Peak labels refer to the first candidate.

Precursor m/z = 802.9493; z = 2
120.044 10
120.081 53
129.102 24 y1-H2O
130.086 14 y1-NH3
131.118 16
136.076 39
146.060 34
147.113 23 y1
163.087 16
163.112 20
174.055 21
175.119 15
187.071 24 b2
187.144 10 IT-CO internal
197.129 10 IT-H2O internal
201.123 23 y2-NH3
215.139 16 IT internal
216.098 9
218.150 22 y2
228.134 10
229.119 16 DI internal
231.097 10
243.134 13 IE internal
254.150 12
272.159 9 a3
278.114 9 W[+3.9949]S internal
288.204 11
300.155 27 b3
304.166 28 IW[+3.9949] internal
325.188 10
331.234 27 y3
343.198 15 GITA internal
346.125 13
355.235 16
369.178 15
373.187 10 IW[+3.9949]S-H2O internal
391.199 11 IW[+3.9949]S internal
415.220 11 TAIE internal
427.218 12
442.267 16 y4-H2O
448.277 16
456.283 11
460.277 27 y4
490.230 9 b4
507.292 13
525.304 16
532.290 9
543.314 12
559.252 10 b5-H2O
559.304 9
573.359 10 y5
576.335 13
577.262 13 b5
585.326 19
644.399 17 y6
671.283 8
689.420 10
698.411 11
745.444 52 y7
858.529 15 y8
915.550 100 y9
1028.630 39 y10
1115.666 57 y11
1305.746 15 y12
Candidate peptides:
1. ADIW[+3.9949]SLGITAIELAK - fairly confident, 90%
Mods: oxidation to kynurenine on W4; Molecular formula: C73H121N17O23; Calculated monoisotopic mass: 1603.8821 Da; Precursor mass error: +1.2 ppm; Cleavages seen: 13 of 14; Order not fixed by the main ion series: A1-D2

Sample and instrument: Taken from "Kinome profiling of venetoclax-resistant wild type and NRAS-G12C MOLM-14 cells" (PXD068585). The origin of the sample is Homo sapiens. The study asks how acute myeloid leukemia cells become resistant to venetoclax and gilteritinib, with RAS pathway stimulation as the suspected cause. Kinome profiling by multiplexed kinase inhibitor bead enrichment compared MOLM-14 cells with wild type or G12C-mutant NRAS, either treatment-naive or venetoclax resistant. Recorded for this sample: strain: MOLM-14; material: cells; genotype: NRAS G12C; extract: multiplexed kinase inhibitor bead enrichment. Enzymatic digestion was performed using trypsin. Run on Q Exactive HF, fragmented with HCD.